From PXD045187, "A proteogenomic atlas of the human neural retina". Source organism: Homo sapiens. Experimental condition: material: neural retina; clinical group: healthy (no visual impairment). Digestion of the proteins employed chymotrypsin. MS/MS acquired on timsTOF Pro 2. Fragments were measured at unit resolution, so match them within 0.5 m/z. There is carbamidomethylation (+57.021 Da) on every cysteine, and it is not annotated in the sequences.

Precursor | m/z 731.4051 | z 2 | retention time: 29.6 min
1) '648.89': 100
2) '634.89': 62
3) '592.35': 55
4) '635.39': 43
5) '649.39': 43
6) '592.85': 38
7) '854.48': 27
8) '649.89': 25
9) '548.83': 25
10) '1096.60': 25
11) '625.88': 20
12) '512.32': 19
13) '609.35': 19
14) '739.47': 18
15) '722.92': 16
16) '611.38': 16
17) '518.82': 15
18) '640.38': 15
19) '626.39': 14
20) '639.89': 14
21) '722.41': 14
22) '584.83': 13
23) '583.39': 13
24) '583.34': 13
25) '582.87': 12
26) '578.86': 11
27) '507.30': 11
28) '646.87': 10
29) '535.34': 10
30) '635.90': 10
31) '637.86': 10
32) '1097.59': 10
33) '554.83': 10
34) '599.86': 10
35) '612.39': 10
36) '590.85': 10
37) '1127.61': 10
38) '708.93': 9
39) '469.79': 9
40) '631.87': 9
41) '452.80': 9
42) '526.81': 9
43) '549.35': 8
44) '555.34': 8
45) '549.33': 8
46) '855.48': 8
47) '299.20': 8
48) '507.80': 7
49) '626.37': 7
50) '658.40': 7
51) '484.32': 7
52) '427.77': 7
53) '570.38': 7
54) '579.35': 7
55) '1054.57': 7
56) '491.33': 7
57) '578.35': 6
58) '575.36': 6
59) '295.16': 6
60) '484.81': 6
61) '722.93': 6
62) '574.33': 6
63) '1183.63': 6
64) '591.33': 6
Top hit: VAQGRVKDLESLF
Assignment confidence: 99%
Monoisotopic mass: 1460.7987 Da
Mass error: -2.1 ppm
Cleavages seen: 8 of 12
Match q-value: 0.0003
Protein match: Lamin-B2 (LMNB2, Q03252)
Residues: 144-156
Observed mass: 1460.796 Da
Cleavage: one end was not made by the enzyme
Peak annotations:
- 648.89: b12(2+)
- 592.35: b11(2+)
- 854.48: b8
- 548.83: b10(2+)
- 1096.60: b10
- 512.32: b5
- 739.47: b7
- 611.38: b6
- 583.34: a6 or b11-18(2+)
- 1097.59: b10 isotope
- 855.48: b8 isotope
- 299.20: b3
- 484.32: a5
- 427.77: b8(2+)
- 1183.63: b11
- 591.33: y5-17